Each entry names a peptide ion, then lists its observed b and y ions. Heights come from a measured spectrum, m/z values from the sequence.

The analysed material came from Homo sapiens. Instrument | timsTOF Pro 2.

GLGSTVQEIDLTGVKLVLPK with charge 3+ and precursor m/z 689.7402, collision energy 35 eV
[826.503]=100 (y15^2+)
[712.940]=93 (y13^2+)
[228.134]=93 (b3)
[244.166]=90 (y2)
[853.587]=82 (y8)
[776.969]=75 (y14^2+)
[648.419]=71 (y12^2+)
[877.027]=64 (y16^2+)
[949.054]=64 (y18^2+)
[591.876]=62 (y11^2+)
[534.363]=57 (y10^2+)
[416.214]=53 (b5)
[569.402]=51 (y5)
[357.250]=43 (y3)
[920.543]=41 (y17^2+)
[1067.719]=41 (y10)
[796.565]=36 (y7)
[885.468]=32 (b9)
[315.166]=29 (b4)
[954.635]=29 (y9)
[1182.746]=29 (y11)
[1295.830]=26 (y12)
[697.497]=22 (y6)

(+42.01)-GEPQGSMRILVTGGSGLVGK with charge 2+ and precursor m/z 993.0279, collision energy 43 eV
[454.193]=100 (b4)
[674.383]=92 (y8)
[204.134]=81 (y2)
[1111.556]=80 (b10)
[775.431]=68 (y9)
[987.583]=56 (y11)
[1210.625]=48 (b11)

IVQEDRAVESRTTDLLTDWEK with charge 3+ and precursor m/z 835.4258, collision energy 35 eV
[800.900]=100 (b14^2+)
[732.870]=88 (y12^2+)
[462.235]=82 (y3)
[1179.582]=72 (b20^2+)
[1022.021]=67 (b18^2+)
[1018.008]=61 (y17^2+)
[1019.504]=55 (y8)
[904.477]=54 (y7)
[857.442]=52 (b15^2+)
[812.426]=48 (b7)
[1040.537]=38 (b9)
[585.288]=28 (b5)

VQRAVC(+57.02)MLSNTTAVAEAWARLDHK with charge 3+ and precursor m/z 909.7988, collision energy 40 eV
[1291.142]=100 (b23^2+)
[925.500]=98 (y7)
[598.812]=80 (y10^2+)
[1222.612]=79 (b22^2+)
[901.948]=75 (b17^2+)
[512.283]=74 (y4)
[866.429]=69 (b16^2+)
[563.294]=68 (y9^2+)
[958.496]=67 (b8)
[554.341]=60 (b5)
[766.390]=59 (b14^2+)
[716.855]=58 (b13^2+)
[284.172]=57 (y2)
[423.210]=50 (b7^2+)
[885.450]=49 (y16^2+)
[1260.619]=45 (b11)
[845.412]=41 (b7)
[668.384]=40 (y5)
[1159.571]=32 (b10)
[739.421]=29 (y6)
[1196.617]=26 (y10)
[996.537]=18 (y8)
[1125.580]=15 (y9)
[1250.631]=5 (y22^2+)

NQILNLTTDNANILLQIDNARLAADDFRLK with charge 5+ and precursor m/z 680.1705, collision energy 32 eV
[752.897]=100 (y13^2+)
[583.320]=66 (b5)
[809.439]=66 (y14^2+)
[1043.094]=65 (y18^2+)
[1013.526]=63 (b9)
[873.468]=58 (y15^2+)
[986.552]=58 (y17^2+)
[696.404]=49 (b6)
[678.393]=48 (y5)
[356.193]=46 (b3)
[930.010]=46 (y16^2+)
[1100.116]=42 (y19^2+)
[469.277]=41 (b4)
[864.457]=39 (y7)
[797.452]=5 (b7)

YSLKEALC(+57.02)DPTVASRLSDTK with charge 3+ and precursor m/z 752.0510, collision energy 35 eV
[1003.996]=100 (b18^2+)
[450.219]=88 (y4)
[881.936]=81 (y16^2+)
[587.825]=79 (y11^2+)
[806.437]=75 (y7)
[645.338]=74 (y12^2+)
[439.241]=73 (y8^2+)
[725.354]=67 (y13^2+)
[719.405]=63 (y6)
[846.425]=62 (b15^2+)
[621.324]=58 (b5)
[817.414]=55 (y15^2+)
[877.474]=51 (y8)
[805.445]=49 (b7)
[248.160]=49 (y2)
[364.187]=49 (b3)
[1080.503]=45 (b9)
[492.282]=43 (b4)
[945.983]=40 (y17^2+)
[1077.590]=40 (y10)
[946.483]=39 (b17^2+)
[965.476]=37 (b8)
[1174.643]=36 (y11)
[692.361]=25 (b6)
[902.967]=14 (b16^2+)